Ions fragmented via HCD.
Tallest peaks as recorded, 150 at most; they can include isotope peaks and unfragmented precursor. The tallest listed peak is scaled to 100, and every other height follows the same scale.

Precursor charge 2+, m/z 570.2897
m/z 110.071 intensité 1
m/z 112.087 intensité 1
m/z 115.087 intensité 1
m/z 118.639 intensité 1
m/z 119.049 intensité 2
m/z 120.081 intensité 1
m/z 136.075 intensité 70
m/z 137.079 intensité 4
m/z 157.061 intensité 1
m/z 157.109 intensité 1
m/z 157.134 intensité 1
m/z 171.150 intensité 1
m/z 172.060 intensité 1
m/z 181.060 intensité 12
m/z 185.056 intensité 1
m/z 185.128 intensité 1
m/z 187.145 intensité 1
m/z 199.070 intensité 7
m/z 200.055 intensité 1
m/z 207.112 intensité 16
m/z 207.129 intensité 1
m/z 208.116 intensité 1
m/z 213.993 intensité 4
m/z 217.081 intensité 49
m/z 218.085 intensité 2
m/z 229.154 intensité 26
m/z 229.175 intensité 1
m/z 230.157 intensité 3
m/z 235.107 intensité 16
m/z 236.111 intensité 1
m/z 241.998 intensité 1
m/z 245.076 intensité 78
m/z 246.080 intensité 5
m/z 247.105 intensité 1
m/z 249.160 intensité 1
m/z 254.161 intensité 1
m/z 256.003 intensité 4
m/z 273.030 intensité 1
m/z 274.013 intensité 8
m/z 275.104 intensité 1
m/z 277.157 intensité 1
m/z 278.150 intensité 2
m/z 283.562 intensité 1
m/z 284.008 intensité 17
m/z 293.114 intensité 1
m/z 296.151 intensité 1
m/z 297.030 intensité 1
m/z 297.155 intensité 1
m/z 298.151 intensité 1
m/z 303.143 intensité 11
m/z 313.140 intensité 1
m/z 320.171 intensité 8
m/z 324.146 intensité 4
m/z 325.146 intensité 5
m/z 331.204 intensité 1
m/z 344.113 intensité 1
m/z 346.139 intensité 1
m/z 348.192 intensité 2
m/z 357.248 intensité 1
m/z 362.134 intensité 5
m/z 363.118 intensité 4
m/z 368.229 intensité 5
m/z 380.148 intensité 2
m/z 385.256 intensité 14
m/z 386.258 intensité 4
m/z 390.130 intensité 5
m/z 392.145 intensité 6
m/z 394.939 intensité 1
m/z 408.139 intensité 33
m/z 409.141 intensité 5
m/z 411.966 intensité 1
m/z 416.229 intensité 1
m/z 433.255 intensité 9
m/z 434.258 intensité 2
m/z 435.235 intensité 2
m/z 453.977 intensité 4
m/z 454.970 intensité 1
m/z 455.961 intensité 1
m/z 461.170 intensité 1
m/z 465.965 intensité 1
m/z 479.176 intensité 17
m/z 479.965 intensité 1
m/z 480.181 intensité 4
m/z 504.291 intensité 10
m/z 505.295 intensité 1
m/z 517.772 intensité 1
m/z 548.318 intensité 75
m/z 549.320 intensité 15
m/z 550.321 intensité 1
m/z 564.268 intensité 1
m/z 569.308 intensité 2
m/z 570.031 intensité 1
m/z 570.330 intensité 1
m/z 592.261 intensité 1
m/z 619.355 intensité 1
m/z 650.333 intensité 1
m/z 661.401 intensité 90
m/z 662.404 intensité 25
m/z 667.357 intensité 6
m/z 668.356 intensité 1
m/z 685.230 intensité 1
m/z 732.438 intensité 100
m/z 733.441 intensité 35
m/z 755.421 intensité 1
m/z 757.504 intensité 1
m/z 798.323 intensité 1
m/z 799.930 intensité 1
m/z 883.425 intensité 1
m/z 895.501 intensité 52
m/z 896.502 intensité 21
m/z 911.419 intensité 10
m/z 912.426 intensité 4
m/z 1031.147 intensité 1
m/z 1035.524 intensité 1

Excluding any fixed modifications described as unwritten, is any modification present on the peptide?
Negative.

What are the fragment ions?
R-NH3 immonium = 112.087 | Y immonium = 136.075 | Y immonium M+1 = 137.079 | int. AL-CO = 157.134 | int. AL = 185.128 | int. YA-CO = 207.112 | int. YA-CO M+1 = 208.116 | a2 = 217.081 | a2 M+1 = 218.085 | y2 = 229.154 | y2 M+1 = 230.157 | int. YA = 235.107 | int. YA M+1 = 236.111 | b2 = 245.076 | b2 M+1 = 246.080 | int. RP = 254.161 | int. EY-H2O = 275.104 | int. EY = 293.114 | int. YR = 320.171 | y5^2 = 331.204 | int. YAL = 348.192 | y3-NH3 = 368.229 | a3 = 380.148 | y3 = 385.256 | y3 M+1 = 386.258 | b3-H2O = 390.130 | b3 = 408.139 | b3 M+1 = 409.141 | int. LYR = 433.255 | int. LYR M+1 = 434.258 | b4-H2O = 461.170 | b4 = 479.176 | b4 M+1 = 480.181 | int. ALYR = 504.291 | int. ALYR M+1 = 505.295 | y4 = 548.318 | y4 M+1 = 549.320 | y4 M+2 = 550.321 | a5 = 564.268 | b5 = 592.261 | y5 = 661.401 | y5 M+1 = 662.404 | y6 = 732.438 | y6 M+1 = 733.441 | a7 = 883.425 | y7 = 895.501 | y7 M+1 = 896.502 | b7 = 911.419 | b7 M+1 = 912.426

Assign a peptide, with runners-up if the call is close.
DEYALYRPL, probability 0.99

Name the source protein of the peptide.
1-phosphatidylinositol 3-phosphate 5-kinase (PIKFYVE, Q9Y2I7), residues 431 to 439.

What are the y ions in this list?
y2, y3, y4, y5, y6 and y7.

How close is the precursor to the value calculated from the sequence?
Against the calculated m/z of 570.2902, the error is -0.9 ppm.